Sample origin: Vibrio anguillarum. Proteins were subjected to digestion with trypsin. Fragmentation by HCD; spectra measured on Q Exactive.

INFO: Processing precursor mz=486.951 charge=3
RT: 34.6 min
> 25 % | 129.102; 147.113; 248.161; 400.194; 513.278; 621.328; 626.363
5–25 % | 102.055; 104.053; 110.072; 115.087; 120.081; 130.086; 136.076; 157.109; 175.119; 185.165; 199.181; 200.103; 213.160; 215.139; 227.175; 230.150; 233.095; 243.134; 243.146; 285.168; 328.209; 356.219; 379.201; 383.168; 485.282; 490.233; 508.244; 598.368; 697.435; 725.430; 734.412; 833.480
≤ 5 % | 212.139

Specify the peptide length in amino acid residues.
Residues: 12.

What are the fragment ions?
102.06 -> immonium E, 104.05 -> immonium M, 129.10 -> y1-H2O, 130.09 -> y1-NH3, 147.11 -> y1, 185.17 -> IV-CO internal, 199.18 -> II-CO internal, 213.16 -> IV internal, 215.14 -> LE-CO internal, 227.18 -> II internal, 230.15 -> y2-H2O, 233.10 -> MT internal, 243.13 -> LE internal, 248.16 -> y2, 285.17 -> b2, 356.22 -> LLE internal, 379.20 -> y3, 383.17 -> b3-NH3, 400.19 -> b3, 485.28 -> a4, 490.23 -> y4-H2O, 508.24 -> y4, 513.28 -> b4, 598.37 -> a5, 621.33 -> y5, 626.36 -> b5, 697.44 -> a6, 725.43 -> b6, 734.41 -> y6, 833.48 -> y7

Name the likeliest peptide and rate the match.
RQDIIVLLEMTK (confident, 99%)

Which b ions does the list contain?
b2, b3, b4, b5 and b6.

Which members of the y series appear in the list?
y1, y2, y3, y4, y5, y6 and y7.

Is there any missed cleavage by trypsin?
No cut occurred after R1, so the count is 1.